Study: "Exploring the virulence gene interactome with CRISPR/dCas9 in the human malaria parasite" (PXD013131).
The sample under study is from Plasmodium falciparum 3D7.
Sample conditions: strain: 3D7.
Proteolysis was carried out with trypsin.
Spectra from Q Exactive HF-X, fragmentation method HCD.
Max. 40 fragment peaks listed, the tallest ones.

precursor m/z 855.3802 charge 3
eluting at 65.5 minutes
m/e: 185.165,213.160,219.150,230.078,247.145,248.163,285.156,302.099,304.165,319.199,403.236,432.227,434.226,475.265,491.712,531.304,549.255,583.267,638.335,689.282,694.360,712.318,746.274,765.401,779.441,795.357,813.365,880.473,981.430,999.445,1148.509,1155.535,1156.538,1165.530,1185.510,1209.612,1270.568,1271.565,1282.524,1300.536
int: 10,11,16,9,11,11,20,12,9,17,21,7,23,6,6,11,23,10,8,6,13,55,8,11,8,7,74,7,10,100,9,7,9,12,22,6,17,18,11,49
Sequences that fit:
1) VFK(+27.99)QYANDNGVDGEWTYDDATK (confidence 85%)
2) (+27.99)-VFKQYANDNGVDGEWTYDDATK (confidence 5%)
The site of the modification is ambiguous.
Modifications: formylation on K3; Precursor error: +1.9 ppm; Bond coverage: 14 of 21; Taxon: Streptococcus sp.; Measured neutral mass: 2563.119 Da; Order taken from the database: V1-F2, Q4-Y5, N7-G10, G13-E14, T21-K22
Fragment assignments (best match): 999.445 (y8); 813.365 (y7); 712.318 (y6); 1300.536 (y11); 434.226 (y4); 549.255 (y5); 1185.510 (y10); 403.236 (b3); 285.156 (int. K(+27.99)Q); 319.199 (y3); 219.150 (a2); 694.360 (b5); 302.099 (int. DGE); 1165.530 (b10); 247.145 (b2); 1282.524 (y11-H2O); 248.163 (y2); 765.401 (b6); 583.267 (b10++); 981.430 (y8-H2O); 1148.509 (b10-NH3); 230.078 (int. ND); 304.165 (int. FK(+27.99)); 432.227 (int. FK(+27.99)Q); 795.357 (y7-H2O); 491.712 (y8-NH3++)